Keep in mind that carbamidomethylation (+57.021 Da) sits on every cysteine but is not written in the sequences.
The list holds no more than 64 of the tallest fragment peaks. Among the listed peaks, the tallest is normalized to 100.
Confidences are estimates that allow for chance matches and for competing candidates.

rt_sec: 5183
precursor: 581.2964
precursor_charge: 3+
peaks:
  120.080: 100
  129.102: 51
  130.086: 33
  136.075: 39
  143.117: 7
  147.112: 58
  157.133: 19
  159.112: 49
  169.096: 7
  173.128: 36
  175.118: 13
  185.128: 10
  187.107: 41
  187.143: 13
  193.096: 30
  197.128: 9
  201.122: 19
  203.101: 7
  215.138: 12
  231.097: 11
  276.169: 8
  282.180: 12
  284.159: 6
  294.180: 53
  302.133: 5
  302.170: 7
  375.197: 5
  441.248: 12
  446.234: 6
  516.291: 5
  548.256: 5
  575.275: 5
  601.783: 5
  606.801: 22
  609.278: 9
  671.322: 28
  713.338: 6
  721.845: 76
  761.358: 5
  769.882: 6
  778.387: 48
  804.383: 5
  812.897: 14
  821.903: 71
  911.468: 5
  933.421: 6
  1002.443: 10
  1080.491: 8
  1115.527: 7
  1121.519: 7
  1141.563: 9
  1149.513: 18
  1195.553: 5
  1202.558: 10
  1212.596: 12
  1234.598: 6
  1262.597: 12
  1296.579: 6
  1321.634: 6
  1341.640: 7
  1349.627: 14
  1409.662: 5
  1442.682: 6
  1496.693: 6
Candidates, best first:
  VSLTEATERENAFFK (prob. 99%)
Modifications: none
Formula: C77H120N20O26
Precursor error: -0.5 ppm
Matched intensity: 75%
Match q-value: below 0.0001
Peak annotations:
- immonium F, 120.080
- y1-H2O, 129.102
- y1-NH3, 130.086
- y1, 147.112
- a2, 159.112
- b2-H2O, 169.096
- internal SL-CO, 173.128
- b2, 187.107
- internal LT-CO, 187.143
- internal LT-H2O, 197.128
- internal SL, 201.122
- internal TE-CO, 203.101
- internal LT, 215.138
- internal TE, 231.097
- y2-H2O, 276.169
- b3-H2O, 282.180
- internal SLT-H2O, 284.159
- y2, 294.180
- internal TEA, 302.133
- internal SLT, 302.170
- y3, 441.248
- y10²⁺, 606.801
- y11²⁺, 671.322
- y12-NH3²⁺, 713.338
- y12²⁺, 721.845
- y13-NH3²⁺, 769.882
- y13²⁺, 778.387
- y14-H2O²⁺, 812.897
- y14²⁺, 821.903
- y7, 911.468
- y9, 1141.563
- y10, 1212.596
- y11, 1341.640
- y12, 1442.682

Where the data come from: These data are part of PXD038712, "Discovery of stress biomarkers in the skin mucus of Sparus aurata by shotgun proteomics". Sample organism: Sparus aurata. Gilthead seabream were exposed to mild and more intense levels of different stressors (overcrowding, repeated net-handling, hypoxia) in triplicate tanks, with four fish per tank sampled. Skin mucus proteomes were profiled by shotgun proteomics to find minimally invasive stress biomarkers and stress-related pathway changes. Recorded for this sample: material: skin mucus; treatment: hypoxia. Peptides were produced with trypsin as the protease. Data acquired on Q Exactive.